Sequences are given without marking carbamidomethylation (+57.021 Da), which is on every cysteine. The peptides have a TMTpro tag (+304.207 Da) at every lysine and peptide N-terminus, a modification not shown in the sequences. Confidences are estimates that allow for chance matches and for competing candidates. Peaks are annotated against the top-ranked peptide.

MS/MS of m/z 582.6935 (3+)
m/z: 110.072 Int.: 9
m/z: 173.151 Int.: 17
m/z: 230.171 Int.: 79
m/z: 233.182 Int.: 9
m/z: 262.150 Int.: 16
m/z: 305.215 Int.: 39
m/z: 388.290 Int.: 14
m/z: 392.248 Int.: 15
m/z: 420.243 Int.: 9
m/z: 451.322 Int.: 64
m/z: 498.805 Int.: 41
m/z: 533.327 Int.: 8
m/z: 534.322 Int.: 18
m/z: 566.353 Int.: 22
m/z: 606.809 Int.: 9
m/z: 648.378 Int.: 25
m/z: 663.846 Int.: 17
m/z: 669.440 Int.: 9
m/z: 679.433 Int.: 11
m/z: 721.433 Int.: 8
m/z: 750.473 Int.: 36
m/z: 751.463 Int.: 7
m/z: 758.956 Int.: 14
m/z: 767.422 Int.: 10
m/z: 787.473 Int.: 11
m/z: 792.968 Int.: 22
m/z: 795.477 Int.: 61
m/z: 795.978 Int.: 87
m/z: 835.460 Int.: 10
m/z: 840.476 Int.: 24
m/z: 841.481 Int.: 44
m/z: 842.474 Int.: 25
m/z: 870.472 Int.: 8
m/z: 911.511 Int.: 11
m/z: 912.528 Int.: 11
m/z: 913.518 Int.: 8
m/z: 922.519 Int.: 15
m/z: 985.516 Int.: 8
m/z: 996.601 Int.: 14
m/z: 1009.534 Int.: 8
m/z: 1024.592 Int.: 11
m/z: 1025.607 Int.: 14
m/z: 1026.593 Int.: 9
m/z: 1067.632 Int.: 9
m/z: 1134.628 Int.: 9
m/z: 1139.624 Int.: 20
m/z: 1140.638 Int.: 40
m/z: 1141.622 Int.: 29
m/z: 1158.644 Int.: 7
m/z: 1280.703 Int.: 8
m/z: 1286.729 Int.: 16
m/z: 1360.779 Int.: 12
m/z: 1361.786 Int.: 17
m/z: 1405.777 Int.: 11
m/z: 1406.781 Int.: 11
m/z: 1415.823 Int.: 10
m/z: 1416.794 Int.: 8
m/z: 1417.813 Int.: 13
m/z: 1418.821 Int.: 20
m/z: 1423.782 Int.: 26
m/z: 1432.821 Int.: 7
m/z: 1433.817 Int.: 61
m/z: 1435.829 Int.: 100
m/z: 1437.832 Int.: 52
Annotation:
y1 451.322
y2 566.353
y3 679.433
y4 750.473
y6 922.519
b1 392.248
b4 996.601
b4^2 498.805
b5 1067.632
b5^2 534.322
b7^2 648.378
tag ion 305.215
Proposed peptide: SKGDALDK
How sure: 0.99
Not ruled out: nothing close
PTMs: only the fixed ones | Molecular formula: C58[13C]21H135N13[15N]6O23 | Explained intensity: 22% | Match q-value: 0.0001 | Protein's organism: Mus musculus | Measured neutral mass: 1745.059 Da | Order taken from the database: G3-D4

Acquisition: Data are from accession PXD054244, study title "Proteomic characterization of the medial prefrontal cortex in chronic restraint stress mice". Sample species: Mus musculus. Sample conditions: material: medial prefrontal cortex. Enzyme used for proteolysis: trypsin. The data come from Orbitrap Fusion Lumos.